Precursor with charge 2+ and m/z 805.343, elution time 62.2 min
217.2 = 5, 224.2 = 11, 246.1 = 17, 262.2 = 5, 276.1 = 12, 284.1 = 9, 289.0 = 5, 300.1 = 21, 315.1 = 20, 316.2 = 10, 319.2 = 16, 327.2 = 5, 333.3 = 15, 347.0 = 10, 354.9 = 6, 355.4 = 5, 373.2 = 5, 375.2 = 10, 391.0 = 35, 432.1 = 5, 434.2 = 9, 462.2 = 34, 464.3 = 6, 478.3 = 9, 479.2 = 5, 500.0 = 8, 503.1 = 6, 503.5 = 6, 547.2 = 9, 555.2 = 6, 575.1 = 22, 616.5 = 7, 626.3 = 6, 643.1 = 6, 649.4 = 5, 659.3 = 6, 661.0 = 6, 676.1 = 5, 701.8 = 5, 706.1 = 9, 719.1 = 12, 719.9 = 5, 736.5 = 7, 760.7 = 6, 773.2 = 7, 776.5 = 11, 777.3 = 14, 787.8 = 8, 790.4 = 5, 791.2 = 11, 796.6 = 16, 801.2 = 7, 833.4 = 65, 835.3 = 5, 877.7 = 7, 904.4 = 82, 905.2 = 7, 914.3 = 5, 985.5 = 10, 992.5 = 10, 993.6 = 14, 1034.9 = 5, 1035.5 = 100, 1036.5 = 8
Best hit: DC(cam)DALMAGC(cam)LQEAR [99%]
Modified residues: carbamidomethylation on C2 and carbamidomethylation on C9
Bonds covered: 10 of 13
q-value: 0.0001
Protein: Cyclin-dependent kinase inhibitor 1 (Cdkn1a, P39689)
Organism: Mus musculus
Order not shown by the fragments: D1-C2, L10-Q11, A13-R14
Fragment annotation: 246.1 y2; 276.1 b2; 373.2 b3-H2O; 375.2 y3; 391.0 b3; 434.2 a4; 462.2 b4; 547.2 a5; 575.1 b5; 616.5 y5; 776.5 y6; 777.3 b7; 796.6 parent-H2O 2+; 833.4 y7; 904.4 y8; 1035.5 y9; 1036.5 y9 13C

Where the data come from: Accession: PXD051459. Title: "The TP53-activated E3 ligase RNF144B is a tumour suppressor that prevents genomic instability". The analysed material came from Mus musculus. Sample conditions: material: oncogene-expressing (E1A, HRas G12V) mouse embryonic fibroblasts; genotype: control shRNA (Renilla); medium: DMEM with 10% FBS. Peptides were produced with trypsin as the protease. Mass spectrometer Orbitrap Eclipse, fragmentation HCD. MS2 resolution: low (0.5 m/z tolerance).